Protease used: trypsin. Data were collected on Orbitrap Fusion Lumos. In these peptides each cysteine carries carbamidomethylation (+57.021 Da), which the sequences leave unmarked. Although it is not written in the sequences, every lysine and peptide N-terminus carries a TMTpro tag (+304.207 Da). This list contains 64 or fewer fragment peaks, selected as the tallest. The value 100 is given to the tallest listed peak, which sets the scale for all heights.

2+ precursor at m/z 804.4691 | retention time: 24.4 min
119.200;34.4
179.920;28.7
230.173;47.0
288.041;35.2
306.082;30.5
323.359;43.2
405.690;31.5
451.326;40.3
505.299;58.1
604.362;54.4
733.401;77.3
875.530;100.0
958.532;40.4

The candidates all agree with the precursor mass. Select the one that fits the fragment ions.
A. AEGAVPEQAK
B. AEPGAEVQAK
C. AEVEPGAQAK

C; AEVEPGAQAK. The number of matched b and y ions is 3 for A, 3 for B and 6 for C.

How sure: very strong
Ion assignments: y1 = 451.326; b2 = 505.299; b3 = 604.362; b4 = 733.401; y6 = 875.530; b7 = 958.532